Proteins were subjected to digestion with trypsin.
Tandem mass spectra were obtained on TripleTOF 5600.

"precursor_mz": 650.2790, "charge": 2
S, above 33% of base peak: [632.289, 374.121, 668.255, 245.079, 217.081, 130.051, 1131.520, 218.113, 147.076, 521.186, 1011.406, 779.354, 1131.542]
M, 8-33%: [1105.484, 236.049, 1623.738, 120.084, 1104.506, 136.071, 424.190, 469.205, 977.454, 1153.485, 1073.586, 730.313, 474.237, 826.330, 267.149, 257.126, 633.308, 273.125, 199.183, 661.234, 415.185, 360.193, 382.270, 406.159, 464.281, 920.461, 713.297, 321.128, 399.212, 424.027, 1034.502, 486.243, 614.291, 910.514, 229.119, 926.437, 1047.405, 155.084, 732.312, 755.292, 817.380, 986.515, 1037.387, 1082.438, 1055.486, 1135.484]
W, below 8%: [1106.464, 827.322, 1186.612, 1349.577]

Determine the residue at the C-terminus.
Glutamine, written Q.

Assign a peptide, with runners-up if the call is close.
1. DEEFFSANAAAQ (99%)

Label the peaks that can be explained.
147.076 = y1, 218.113 = y2, 360.193 = y4, 474.237 = y5, 632.289 = y7, 779.354 = y8, 926.437 = y9, 1055.486 = y10, 245.079 = b2, 374.121 = b3, 521.186 = b4, 668.255 = b5, 755.292 = b6, 826.330 = b7, 1011.406 = b9, 1082.438 = b10, 1153.485 = b11, 130.051 = y1-NH3, 614.291 = y7-H2O, 1135.484 = b11-H2O, 217.081 = a2, 257.126 = int. ANA, 406.159 = int. EEF, 424.190 = int. EFF

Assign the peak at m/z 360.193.
That peak, m/z 360.193, is y4: the last 4 residues (AAAQ), charge 1+.